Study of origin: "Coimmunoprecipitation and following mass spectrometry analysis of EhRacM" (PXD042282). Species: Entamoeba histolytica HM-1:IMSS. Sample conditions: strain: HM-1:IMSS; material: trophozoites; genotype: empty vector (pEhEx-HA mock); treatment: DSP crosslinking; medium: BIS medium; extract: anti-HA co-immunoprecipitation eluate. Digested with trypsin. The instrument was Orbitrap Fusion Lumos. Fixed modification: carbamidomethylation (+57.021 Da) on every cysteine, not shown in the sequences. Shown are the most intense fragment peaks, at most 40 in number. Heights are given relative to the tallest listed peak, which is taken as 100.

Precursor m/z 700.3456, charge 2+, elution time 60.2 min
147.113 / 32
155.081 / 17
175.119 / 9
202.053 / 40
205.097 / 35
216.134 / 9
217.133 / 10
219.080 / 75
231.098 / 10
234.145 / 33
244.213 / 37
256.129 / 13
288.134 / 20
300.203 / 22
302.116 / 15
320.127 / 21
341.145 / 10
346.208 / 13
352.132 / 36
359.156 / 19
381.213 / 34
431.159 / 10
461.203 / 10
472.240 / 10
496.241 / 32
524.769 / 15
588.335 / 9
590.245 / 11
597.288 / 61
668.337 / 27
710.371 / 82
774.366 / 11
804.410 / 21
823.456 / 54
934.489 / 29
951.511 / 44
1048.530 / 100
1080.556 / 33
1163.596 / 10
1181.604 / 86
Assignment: AM[+15.9949]TEQILTDFSK
Confidence: 0.99
PTMs: oxidation on M2
Elemental formula: C60H98N14O22S
Intensity explained: 63%
Bond coverage: 10 of 11
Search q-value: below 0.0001
Source protein: UDP-glucose 4-epimerase (EHI_192050, C4M746)
Species: Entamoeba histolytica
Residues whose order the peaks leave open: A1-M2
Interpreted peaks:
147.113,y1
155.081,b2-CH4SO
216.134,y2-H2O
219.080,b2
231.098,int TE
234.145,y2
256.129,b3-CH4SO
302.116,b3-H2O
320.127,b3
341.145,int TEQ-H2O
359.156,int TEQ
381.213,y3
431.159,b4-H2O
472.240,int TEQI
496.241,y4
597.288,y5
710.371,y6
823.456,y7
934.489,y8-NH3
951.511,y8
1080.556,y9
1163.596,y10-H2O
1181.604,y10
Apparently also in the isolation window: FGM[+15.9949]PFTDELAQK (2+), giving b2 205.097, y3 346.208, b3 352.132, y5 588.335, y7 804.410, y9 1048.530